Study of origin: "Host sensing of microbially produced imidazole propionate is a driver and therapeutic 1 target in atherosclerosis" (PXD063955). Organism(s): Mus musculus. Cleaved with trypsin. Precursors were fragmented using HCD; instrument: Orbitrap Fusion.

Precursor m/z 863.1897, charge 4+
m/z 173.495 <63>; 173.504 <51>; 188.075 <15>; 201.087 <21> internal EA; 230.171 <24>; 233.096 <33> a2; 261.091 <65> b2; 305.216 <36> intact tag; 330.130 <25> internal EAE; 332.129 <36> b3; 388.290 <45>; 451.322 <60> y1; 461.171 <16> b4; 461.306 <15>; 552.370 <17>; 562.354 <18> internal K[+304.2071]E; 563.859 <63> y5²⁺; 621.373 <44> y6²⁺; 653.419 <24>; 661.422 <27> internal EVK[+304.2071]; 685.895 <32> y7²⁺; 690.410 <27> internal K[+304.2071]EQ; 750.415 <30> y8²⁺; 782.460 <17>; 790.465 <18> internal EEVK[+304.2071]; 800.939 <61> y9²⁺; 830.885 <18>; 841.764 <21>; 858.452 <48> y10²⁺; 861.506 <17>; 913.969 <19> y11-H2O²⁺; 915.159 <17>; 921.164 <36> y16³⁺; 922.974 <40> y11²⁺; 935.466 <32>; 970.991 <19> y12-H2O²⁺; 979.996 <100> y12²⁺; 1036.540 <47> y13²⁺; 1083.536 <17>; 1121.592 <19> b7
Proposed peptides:
- MEAEEVK[+304.2071]EQINEDTEEDGGEK[+304.2071]K[+304.2071], near certain
Mods: a TMTpro tag on K7, a TMTpro tag on K21 and a TMTpro tag on K22; Monoisotopic mass: 3448.7337 Da; Backbone bonds with an ion: 15 of 21; Protein match: High mobility group nucleosome-binding domain-containing protein 5 (Hmgn5, Q9JL35); Precursor neutral mass: 3448.730 Da